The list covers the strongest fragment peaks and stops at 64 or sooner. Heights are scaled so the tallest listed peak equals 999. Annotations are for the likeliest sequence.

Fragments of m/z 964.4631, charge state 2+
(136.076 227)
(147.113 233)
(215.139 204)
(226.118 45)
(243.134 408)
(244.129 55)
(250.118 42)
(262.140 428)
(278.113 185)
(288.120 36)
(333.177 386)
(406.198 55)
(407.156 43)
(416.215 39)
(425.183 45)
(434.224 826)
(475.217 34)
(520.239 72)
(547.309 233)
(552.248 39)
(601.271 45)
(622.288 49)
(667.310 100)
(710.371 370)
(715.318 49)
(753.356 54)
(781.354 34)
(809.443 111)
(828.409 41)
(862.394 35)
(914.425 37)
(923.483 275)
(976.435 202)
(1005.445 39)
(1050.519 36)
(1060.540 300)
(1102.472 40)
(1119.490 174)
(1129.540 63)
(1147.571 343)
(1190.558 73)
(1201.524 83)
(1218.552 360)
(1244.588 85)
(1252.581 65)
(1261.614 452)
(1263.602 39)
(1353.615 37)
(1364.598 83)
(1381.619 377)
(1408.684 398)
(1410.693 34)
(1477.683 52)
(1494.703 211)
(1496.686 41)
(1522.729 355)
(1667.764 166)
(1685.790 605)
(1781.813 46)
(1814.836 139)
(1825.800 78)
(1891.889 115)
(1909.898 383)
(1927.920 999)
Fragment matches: no assignments
Ranking: unassigned
Neutral mass: 1926.912 Da

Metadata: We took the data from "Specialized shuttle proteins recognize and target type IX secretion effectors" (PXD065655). Organism: Flavobacterium johnsoniae. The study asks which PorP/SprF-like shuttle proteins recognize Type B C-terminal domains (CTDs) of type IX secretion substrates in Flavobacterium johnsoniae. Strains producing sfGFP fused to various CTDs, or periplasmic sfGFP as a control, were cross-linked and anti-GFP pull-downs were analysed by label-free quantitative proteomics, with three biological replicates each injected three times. Recorded for this sample: strain: CJ1827 (streptomycin-resistant derivative of ATCC 17061); material: cell lysate; medium: Casitone Yeast Extract (CYE); extract: anti-GFP co-immunoprecipitation after DSSO cross-linking. Protein cleavage by trypsin. Run on Q Exactive Plus. These are deconvoluted peaks, so an ion of higher charge, the precursor included, can appear at its 1+ m/z.